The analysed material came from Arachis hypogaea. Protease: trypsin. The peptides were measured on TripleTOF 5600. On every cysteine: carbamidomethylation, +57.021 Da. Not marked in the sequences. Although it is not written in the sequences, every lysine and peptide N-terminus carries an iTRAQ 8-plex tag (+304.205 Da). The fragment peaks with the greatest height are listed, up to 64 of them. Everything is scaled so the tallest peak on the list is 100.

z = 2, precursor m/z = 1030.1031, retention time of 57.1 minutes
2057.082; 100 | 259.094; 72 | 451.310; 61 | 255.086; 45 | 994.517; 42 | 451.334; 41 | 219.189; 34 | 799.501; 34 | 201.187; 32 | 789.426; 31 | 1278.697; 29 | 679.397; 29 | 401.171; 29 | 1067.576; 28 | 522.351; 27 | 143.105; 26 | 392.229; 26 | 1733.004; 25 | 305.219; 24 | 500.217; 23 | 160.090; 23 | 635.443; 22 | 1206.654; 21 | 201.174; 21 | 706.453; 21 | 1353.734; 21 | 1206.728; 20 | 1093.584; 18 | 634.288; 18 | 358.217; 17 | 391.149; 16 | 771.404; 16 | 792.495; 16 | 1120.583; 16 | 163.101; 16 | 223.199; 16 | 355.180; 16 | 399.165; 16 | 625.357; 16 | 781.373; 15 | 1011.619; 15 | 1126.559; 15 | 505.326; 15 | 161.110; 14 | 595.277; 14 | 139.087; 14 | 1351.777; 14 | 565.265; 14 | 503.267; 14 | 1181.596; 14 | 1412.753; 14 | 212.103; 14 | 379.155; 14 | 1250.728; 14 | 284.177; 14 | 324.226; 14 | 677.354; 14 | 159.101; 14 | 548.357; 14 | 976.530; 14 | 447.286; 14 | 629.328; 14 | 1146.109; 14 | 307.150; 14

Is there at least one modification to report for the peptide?
None.

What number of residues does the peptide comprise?
It contains 14 residues.

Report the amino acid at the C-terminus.
K (lysine).

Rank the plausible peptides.
1) SLSSLSDVIFALAK 99%

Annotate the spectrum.
451.310 y1, 505.326 b2, 522.351 y2, 625.357 y9-H2O++, 635.443 y3, 679.397 b4, 976.530 b7-H2O, 994.517 b7, 1093.584 b8, 1206.654 b9, 1250.728 y9-NH3, 1353.734 b10

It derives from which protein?
Kinesin-like protein (Ahy_B03g066523, A0A445A486), residues 710 to 723 (shared; other genes: 5).

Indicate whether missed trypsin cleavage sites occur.
Count: 0.